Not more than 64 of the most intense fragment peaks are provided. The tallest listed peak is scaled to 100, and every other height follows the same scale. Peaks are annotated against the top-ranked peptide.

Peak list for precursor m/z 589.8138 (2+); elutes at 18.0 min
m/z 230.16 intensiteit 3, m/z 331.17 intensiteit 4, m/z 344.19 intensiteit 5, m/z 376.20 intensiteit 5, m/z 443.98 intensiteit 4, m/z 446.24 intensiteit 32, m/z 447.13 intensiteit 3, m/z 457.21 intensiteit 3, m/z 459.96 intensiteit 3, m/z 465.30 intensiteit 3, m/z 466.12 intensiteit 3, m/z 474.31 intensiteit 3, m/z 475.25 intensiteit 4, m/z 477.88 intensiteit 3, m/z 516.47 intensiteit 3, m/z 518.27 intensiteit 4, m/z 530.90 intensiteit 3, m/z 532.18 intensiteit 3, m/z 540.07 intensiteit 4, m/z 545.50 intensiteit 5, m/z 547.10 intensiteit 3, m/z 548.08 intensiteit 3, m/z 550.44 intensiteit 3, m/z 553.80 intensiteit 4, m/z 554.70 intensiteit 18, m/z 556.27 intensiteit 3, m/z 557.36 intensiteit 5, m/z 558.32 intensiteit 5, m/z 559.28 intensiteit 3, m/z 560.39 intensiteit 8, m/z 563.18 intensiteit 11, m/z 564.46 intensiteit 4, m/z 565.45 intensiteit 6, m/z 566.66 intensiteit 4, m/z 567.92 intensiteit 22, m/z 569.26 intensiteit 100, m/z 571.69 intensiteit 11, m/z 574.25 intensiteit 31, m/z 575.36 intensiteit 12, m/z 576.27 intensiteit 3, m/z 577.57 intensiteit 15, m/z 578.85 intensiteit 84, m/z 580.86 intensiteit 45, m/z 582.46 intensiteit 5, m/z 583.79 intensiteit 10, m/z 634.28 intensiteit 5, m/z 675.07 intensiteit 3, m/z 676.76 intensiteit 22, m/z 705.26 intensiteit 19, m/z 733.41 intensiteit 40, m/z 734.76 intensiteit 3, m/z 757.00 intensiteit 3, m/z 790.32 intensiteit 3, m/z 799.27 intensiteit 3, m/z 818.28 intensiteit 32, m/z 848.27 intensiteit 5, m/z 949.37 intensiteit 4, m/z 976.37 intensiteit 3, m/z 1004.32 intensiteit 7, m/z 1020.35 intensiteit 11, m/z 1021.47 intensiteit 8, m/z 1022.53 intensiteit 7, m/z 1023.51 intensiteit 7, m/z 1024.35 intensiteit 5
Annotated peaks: b1+ = 331.17, y2-NH3+ = 344.19, b2+ = 446.24, b2+ iso1 = 447.13, y3-NH3+ = 457.21, y3+ = 474.31, a3+ = 475.25, parent-H2O++ = 580.86, b4+ = 634.28, b5+ = 705.26, y6+ = 733.41, b6+ = 818.28, y7+ = 848.27, b7+ = 1004.32
Ranked matches:
  (tmt)-TDGMALWR, probability 99%
Elemental formula: C49[13C]4H84N13[15N]O14S
Mass error: +1.2 ppm
Backbone bonds with an ion: 6 of 7
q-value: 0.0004
Protein: ABC-type organic anion transporter ABCA8B (Abca8b, Q8K440)
Stretches of unproven order: G3-M4

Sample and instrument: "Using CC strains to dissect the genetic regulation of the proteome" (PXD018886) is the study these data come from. Sample from Mus musculus. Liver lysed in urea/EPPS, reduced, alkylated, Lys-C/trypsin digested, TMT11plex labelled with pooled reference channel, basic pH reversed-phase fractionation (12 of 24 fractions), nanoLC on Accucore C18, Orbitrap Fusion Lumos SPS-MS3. The sample: material: liver; strain: Collaborative Cross inbred strains (mixed); mixed: 10 Collaborative Cross mice of both sexes plus pooled reference channel. Protease for the digest: trypsin. For these measurements the instrument was Orbitrap Fusion Lumos and fragmentation was done by CID. Fragment tolerance: 0.5 m/z.